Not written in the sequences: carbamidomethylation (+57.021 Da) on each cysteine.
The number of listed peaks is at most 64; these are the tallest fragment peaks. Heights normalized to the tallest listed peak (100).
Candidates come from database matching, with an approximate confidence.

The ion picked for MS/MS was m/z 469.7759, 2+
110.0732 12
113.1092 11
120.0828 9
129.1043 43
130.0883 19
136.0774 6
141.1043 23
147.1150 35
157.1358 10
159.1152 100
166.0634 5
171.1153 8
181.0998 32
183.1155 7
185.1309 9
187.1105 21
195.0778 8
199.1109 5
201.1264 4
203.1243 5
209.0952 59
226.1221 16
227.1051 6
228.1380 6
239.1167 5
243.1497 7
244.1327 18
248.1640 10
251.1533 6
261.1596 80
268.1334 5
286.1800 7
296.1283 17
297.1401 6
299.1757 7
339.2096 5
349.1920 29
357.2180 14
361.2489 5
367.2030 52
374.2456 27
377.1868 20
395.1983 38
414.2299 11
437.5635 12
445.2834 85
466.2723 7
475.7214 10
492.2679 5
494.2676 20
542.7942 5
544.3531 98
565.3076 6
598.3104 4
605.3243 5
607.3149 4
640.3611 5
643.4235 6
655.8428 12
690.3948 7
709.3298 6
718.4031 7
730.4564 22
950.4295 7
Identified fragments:
ion	m/z
y1-H2O	129.1043
y1-NH3	130.0883
y1	147.1150
int(AI-CO)	157.1358
int(SV-CO)	159.1152
int(VA)	171.1153
a2	181.0998
int(AI)	185.1309
int(SV)	187.1105
b2	209.0952
int(IN)	228.1380
y2-H2O	243.1497
y2-NH3	244.1327
y2	261.1596
a3	268.1334
int(SVV)	286.1800
b3	296.1283
int(AIN)	299.1757
y3-NH3	357.2180
a4	367.2030
y3	374.2456
b4-H2O	377.1868
b4	395.1983
y4	445.2834
a5	466.2723
b5	494.2676
y5	544.3531
b6	565.3076
y6	643.4235
y7	730.4564
Assignment: (-18.01)-EPSVVAINK (0.75)
Neutral mass: 937.537 Da

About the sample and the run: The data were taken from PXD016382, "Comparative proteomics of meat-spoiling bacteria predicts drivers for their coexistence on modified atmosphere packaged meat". Digestion of the proteins employed trypsin. Run on Q Exactive HF-X, fragmented with HCD.